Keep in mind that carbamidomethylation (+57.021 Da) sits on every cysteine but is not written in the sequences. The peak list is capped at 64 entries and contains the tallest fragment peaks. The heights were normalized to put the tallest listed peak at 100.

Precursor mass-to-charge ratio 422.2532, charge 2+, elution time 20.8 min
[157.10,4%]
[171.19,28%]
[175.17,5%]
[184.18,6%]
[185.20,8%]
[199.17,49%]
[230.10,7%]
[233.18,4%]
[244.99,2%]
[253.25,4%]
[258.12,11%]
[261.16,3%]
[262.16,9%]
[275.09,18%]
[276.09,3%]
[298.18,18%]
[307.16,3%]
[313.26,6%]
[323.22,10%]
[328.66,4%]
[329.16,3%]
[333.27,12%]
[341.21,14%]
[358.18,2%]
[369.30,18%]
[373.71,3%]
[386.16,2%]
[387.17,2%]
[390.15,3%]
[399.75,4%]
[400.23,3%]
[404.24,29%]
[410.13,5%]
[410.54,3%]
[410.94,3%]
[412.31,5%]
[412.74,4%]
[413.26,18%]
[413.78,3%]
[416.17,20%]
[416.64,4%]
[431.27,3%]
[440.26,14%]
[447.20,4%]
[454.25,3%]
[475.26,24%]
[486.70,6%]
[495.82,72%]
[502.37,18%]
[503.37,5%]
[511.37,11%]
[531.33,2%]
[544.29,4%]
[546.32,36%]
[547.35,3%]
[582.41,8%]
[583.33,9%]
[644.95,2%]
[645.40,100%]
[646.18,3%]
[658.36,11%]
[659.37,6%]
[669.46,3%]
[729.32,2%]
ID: VVVAAAASR
Conf.: near certain, 99%
PTMs: none
Precursor mass error: -6.6 ppm
Bond coverage: 7 of 8
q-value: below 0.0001
Source protein: Photosystem II reaction center Psb28 protein (AB1Y20_009280, A0AB34K588)
Location: 130-138
Observed mass: 842.492 Da
Assigned peaks:
[157.10,4%] (y(1)-H2O)
[171.19,28%] (a(2))
[175.17,5%] (y(1))
[184.18,6%] (n/a)
[185.20,8%] (n/a)
[199.17,49%] (b(2))
[230.10,7%] (n/a)
[233.18,4%] (n/a)
[244.99,2%] (n/a)
[253.25,4%] (n/a)
[258.12,11%] (n/a)
[261.16,3%] (n/a)
[262.16,9%] (y(2))
[275.09,18%] (n/a)
[276.09,3%] (n/a)
[298.18,18%] (b(3))
[307.16,3%] (n/a)
[313.26,6%] (n/a)
[323.22,10%] (y(7)++)
[328.66,4%] (n/a)
[329.16,3%] (n/a)
[333.27,12%] (y(3))
[341.21,14%] (n/a)
[358.18,2%] (n/a)
[369.30,18%] (b(4))
[373.71,3%] (n/a)
[386.16,2%] (n/a)
[387.17,2%] (y(4)-NH3)
[390.15,3%] (n/a)
[399.75,4%] (n/a)
[400.23,3%] (n/a)
[404.24,29%] (y(4))
[410.13,5%] (n/a)
[410.54,3%] (n/a)
[410.94,3%] (n/a)
[412.31,5%] (a(5))
[412.74,4%] (n/a)
[413.26,18%] (parent-H2O++)
[413.78,3%] (n/a)
[416.17,20%] (n/a)
[416.64,4%] (n/a)
[431.27,3%] (n/a)
[440.26,14%] (b(5))
[447.20,4%] (n/a)
[454.25,3%] (n/a)
[475.26,24%] (y(5))
[486.70,6%] (n/a)
[495.82,72%] (n/a)
[502.37,18%] (n/a)
[503.37,5%] (n/a)
[511.37,11%] (b(6))
[531.33,2%] (n/a)
[544.29,4%] (n/a)
[546.32,36%] (y(6))
[547.35,3%] (y(6) iso1)
[582.41,8%] (b(7))
[583.33,9%] (n/a)
[644.95,2%] (n/a)
[645.40,100%] (y(7))
[646.18,3%] (n/a)
[658.36,11%] (n/a)
[659.37,6%] (n/a)
[669.46,3%] (b(8))
[729.32,2%] (n/a)

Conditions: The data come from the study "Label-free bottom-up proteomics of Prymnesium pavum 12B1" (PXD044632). The analysed material came from Prymnesium parvum. Sample details: strain: 12B1; material: lyophilized cell pellet; extract: tryptic peptides (urea/SDS lysate). Proteolytic enzyme: trypsin. The instrument in this experiment was Orbitrap Fusion; ions were fragmented by CID. Low-resolution MS/MS; allow 0.5 m/z on fragment masses.